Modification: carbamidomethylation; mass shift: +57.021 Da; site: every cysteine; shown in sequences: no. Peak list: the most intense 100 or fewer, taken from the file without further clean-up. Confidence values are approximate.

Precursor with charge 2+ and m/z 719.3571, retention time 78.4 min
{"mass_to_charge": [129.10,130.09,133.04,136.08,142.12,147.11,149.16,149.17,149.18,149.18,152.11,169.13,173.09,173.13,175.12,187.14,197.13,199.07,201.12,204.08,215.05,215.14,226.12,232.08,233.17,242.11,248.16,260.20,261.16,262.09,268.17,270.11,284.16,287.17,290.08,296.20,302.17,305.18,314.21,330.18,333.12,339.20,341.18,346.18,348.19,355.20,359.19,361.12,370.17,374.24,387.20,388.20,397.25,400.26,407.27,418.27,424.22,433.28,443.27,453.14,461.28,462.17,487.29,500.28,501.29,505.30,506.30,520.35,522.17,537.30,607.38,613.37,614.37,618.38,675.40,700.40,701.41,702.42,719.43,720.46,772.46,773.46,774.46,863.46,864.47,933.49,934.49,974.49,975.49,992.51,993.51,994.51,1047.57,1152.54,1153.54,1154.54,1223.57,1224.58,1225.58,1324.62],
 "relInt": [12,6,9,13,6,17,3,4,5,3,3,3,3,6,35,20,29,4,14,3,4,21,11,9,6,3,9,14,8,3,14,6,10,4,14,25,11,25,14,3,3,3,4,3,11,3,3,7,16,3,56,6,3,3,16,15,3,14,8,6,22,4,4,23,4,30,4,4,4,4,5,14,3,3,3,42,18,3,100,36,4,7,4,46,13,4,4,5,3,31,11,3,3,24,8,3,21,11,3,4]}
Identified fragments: 133.04 = imm C(cam), 136.08 = imm Y, 173.09 = int TA, 173.13 = int SI-CO, 175.12 = y1, 187.14 = a2, 197.13 = b2-H2O, 201.12 = int SI, 204.08 = int AC-CO, 215.14 = b2, 232.08 = int AC, 262.09 = int CE-CO, 268.17 = b3-H2O, 290.08 = int CE, 296.20 = int SII-H2O, 314.21 = int SII, 333.12 = int TAC, 361.12 = int ACE, 370.17 = y3-NH3, 387.20 = y3, 388.20 = y3 iso1, 453.14 = int CEY, 462.17 = int TACE, 500.28 = y4, 501.29 = y4 iso1, 613.37 = y5, 614.37 = y5 iso1, 700.40 = y6, 863.46 = y7, 864.47 = y7 iso1, 974.49 = y8-H2O, 992.51 = y8, 993.51 = y8 iso1, 994.51 = y8 iso2, 1152.54 = y9, 1153.54 = y9 iso1, 1154.54 = y9 iso2, 1223.57 = y10, 1224.58 = y10 iso1, 1225.58 = y10 iso2, 1324.62 = y11
Plausible peptides:
* LTACEYSIIPDR (almost certain, 99%)
Elemental formula: C62H100N16O21S
Calculated mass: 1436.6970 Da
Explained intensity: 53%
Cleavages seen: 10 of 11
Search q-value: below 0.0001
Species: Fusobacterium nucleatum
Observed mass: 1436.700 Da

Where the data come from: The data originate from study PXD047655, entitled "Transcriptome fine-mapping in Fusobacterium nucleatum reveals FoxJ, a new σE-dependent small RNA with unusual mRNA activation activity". This one is from Fusobacterium nucleatum subsp. nucleatum ATCC 23726. The study maps transcript 5' and 3' ends in Fusobacterium nucleatum and characterises FoxJ, a sigma E-dependent small RNA. Proteomics compared cells overexpressing FoxJ from a plasmid with empty-plasmid controls, by analysis of an excised SDS gel band and by label-free total proteome analysis. Conditions of this sample: strain: ATCC 23726; material: cells; genome: NZ_CP028109.1. enzyme=trypsin. Mass spectrometer Orbitrap Fusion, fragmentation HCD.